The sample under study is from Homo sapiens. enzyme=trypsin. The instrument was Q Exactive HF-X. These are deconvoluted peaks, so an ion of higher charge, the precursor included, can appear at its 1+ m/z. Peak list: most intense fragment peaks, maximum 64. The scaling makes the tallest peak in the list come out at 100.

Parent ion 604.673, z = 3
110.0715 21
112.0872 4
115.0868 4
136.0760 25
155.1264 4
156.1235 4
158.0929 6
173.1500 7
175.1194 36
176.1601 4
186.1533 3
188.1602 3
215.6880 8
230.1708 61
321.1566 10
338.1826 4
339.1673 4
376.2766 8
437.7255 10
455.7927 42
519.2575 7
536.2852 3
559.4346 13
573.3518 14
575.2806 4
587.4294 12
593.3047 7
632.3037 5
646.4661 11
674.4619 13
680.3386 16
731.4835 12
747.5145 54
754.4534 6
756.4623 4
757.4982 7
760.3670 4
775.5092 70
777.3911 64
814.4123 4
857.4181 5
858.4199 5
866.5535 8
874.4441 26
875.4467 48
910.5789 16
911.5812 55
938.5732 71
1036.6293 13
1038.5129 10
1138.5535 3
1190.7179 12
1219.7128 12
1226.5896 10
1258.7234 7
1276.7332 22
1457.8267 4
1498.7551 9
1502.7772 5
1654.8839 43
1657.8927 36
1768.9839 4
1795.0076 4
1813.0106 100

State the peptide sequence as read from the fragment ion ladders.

The precursor appears at m/z 604.673 with charge 3+; its neutral mass is 1810.997 Da.

y series, reading in from the C-terminus, initial value water plus a proton (19.018):
y1 175.1194: +156.1016 = R
y2 338.1826: +163.0632 = Y
y4 536.2852: +198.1026 = a mass that would fit P + T
y5 593.3047: +57.0195 = G
y6 680.3386: +87.0339 = S
y7 777.3911: +97.0525 = P
y8 874.4441: +97.0530 = P
y10 1138.5535: +264.1094 = a mass that would fit T + Y
Difference between MH+ and the last y ion: 673.45 = a mass that would fit K(+229.16) + S, after taking off the terminal +229.16

The b series is read from the N-terminus and starts from a proton (1.007):
b1 587.4294: +586.4221 = K(+229.16) with the terminal +229.16
b2 674.4619: +87.0325 = S
b3 775.5092: +101.0473 = T
b4 938.5732: +163.0640 = Y
b? 1219.7128: +281.1396 = a gap that this step does not resolve
b? 1276.7332: +57.0204 = G

What the steps support is [TMT6plex]-K[TMT6plex]STYPPSG[gap 198.1026]YR; they leave the rest open.

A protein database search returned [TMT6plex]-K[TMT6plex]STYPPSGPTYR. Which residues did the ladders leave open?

198.1026 Da is PT, whose residues add up to 198.100.
Calculated mass 1810.998 Da; observed 1810.997 Da.

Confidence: 99%
Peaks accounted for: Imm-R-NH3 112.0872; Imm-Y 136.0760; y(1)-NH3 158.0929; y(1) 175.1194; intact tag 230.1708; y(2)-NH3 321.1566; y(2) 338.1826; int(PPSG) 339.1673; y(8)++ 437.7255; y(9)++ 519.2575; y(4) 536.2852; a(1) 559.4346; b(1) 587.4294; y(5) 593.3047; a(2) 646.4661; b(2) 674.4619; y(6) 680.3386; a(3) 747.5145; b(3)-H2O 757.4982; y(7)-NH3 760.3670; b(3) 775.5092; y(7) 777.3911; y(8)-NH3 857.4181; y(8)-NH3 iso1 858.4199; y(8) 874.4441; a(4) 910.5789; b(4) 938.5732; y(10) 1138.5535; b(7) 1219.7128; b(8)-H2O 1258.7234; b(8) 1276.7332